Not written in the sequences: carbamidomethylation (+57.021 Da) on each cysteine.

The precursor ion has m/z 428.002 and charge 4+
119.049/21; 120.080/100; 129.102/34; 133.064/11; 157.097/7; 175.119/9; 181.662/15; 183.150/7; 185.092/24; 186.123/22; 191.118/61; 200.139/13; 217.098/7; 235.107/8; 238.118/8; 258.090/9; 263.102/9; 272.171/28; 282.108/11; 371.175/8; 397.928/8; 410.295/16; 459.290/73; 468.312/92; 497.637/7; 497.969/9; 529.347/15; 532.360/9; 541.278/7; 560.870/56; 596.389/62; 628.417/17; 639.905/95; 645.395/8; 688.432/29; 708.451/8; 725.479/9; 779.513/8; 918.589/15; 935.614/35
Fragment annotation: [(175.12, "y1"), (272.17, "y2"), (725.48, "y6"), (935.61, "y8"), (468.31, "y8^2"), (532.36, "y9^2"), (560.87, "y10^2"), (596.39, "y11^2"), (397.93, "y11^3"), (639.91, "y12^2"), (688.43, "y13^2"), (459.29, "y13^3"), (497.64, "y14^3"), (708.45, "y6-NH3"), (918.59, "y8-NH3"), (191.12, "a2"), (157.10, "internal PS-CO"), (185.09, "internal PS"), (186.12, "internal GK"), (235.11, "internal FD-CO"), (263.10, "internal FD"), (120.08, "immonium F"), (497.97, "y14^3 isotope")]
Likeliest peptide: AFDPSAGKPLAIIRPR, probability 99%
Modifications: none; Chemical formula: C78H129N23O20; Calculated mass: 1707.9784 Da; Backbone bonds with an ion: 10 of 15; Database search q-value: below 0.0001; Source protein: Probable oxidoreductase (Rv1257c, Q11061); Residues: 33-48; Taxon: Mycobacterium tuberculosis; Order not fixed by the main ion series: A1-F2, P9-L10, A11-R14

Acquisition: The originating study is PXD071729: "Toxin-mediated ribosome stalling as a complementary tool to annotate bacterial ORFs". The origin of the sample is Mycobacterium tuberculosis H37Rv. Enzymatic digestion was performed using trypsin. Analysis was carried out on Orbitrap Eclipse.